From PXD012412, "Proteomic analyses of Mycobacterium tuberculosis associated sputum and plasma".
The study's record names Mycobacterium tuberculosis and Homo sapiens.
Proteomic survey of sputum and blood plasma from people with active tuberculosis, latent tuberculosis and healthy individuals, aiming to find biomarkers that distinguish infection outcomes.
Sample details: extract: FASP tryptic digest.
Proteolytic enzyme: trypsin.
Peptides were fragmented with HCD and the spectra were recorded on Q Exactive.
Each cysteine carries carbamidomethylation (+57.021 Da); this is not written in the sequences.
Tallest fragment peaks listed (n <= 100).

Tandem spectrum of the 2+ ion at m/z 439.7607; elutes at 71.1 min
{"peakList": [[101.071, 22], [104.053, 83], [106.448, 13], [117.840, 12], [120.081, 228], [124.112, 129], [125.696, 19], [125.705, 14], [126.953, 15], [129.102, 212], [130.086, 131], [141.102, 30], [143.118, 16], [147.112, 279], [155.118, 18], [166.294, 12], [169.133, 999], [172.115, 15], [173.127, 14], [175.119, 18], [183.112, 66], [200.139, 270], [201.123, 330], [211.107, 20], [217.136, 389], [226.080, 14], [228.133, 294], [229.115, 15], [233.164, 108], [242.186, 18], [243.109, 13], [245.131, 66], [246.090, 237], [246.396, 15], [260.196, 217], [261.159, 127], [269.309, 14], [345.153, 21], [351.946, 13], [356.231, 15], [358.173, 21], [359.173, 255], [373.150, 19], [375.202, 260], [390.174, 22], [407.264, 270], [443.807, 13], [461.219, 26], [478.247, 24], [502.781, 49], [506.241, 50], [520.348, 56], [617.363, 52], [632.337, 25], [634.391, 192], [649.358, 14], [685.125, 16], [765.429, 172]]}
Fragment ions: 147.11 y1 +K, 260.20 y2 +L, 407.26 y3 +F, 520.35 y4 +I, 634.39 y5 +N, 765.43 y6 +M, 245.13 b2 +LM, 359.17 b3 +N, 129.10 y1-H2O, 130.09 y1-NH3, 242.19 y2-H2O, 617.36 y5-NH3, 217.14 a2, 375.20 NIF internal, 506.24 MNIF internal, 104.05 immonium M, 120.08 immonium F
First choice: LMNIFLK
Conf.: high
Molecular formula: C42H71N9O9S | Monoisotopic mass: 877.5095 Da | Error: -3.1 ppm | Explained intensity: 48% | Source protein: Complement C3 (C3, P01024) | Protein positions: 790-796 | Protein's organism: Homo sapiens | Neutral mass: 877.507 Da